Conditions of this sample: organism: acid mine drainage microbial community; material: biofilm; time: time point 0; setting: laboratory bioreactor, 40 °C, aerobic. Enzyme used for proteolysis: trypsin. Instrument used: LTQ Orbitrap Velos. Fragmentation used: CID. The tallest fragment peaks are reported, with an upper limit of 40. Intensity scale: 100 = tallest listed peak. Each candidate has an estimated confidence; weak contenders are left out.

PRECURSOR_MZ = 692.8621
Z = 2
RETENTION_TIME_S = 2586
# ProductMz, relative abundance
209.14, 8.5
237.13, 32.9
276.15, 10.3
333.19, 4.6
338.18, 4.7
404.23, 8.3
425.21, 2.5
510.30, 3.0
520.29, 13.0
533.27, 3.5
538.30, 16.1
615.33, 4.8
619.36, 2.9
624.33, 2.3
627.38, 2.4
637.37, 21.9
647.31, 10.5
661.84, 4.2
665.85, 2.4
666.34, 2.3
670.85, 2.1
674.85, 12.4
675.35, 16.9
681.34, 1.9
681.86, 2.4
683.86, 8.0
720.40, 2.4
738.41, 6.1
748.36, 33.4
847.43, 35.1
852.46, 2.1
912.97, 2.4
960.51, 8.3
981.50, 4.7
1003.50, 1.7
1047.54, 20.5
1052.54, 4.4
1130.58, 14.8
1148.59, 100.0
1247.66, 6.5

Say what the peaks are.
209.14: a2, 237.13: b2, 333.19: y3, 338.18: b3, 404.23: y4, 425.21: b4, 510.30: a5, 520.29: b5-H2O, 533.27: y5, 538.30: b5, 615.33: y12-H2O²⁺, 619.36: b6-H2O, 624.33: y12²⁺, 637.37: b6, 647.31: y6, 683.86: precursor-H2O²⁺, 720.40: b7-H2O, 738.41: b7, 748.36: y7, 847.43: y8, 852.46: b8, 960.51: y9, 981.50: b9, 1047.54: y10, 1052.54: b10, 1130.58: y11-H2O, 1148.59: y11, 1247.66: y12

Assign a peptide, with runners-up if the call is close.
HVTSLVTNEASAR (prob. 0.99)

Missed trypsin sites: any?
Missed sites: 0.